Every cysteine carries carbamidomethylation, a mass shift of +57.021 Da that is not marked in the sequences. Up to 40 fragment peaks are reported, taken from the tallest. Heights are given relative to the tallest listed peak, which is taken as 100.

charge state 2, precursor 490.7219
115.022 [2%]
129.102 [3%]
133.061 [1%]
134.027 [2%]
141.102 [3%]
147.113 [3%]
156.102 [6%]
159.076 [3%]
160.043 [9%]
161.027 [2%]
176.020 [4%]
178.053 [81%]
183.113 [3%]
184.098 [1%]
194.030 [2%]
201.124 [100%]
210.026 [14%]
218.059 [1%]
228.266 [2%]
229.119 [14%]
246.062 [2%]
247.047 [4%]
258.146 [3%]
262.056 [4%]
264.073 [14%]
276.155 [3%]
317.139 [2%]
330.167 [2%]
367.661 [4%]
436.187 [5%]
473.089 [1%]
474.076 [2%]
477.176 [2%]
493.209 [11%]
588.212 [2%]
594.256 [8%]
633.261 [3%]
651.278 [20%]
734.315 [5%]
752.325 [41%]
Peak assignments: 201.124: a2 | 752.325: y7 | 651.278: y6 | 229.119: b2 | 493.209: y4 | 594.256: y5 | 436.187: y3 | 734.315: y7-H2O | 367.661: y7-H2O++ | 633.261: y6-H2O | 276.155: y2 | 159.076: TG internal | 129.102: y1-H2O | 258.146: y2-H2O | 147.113: y1 | 317.139: y6-H2O++ | 330.167: b3 | 218.059: GC internal
Best match: DITGTGCEK
Reliability: 0.99
Elemental formula: C38H65N11O17S
Mass error: +1.2 ppm
Matched intensity: 58%
Cleavages seen: 7 of 8
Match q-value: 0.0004
Neutral mass: 979.429 Da

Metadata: The sample originates from Temnothorax nylanderi. Peptides were produced with trypsin as the protease. The measurements used Q Exactive HF as the mass spectrometer and HCD for fragmentation.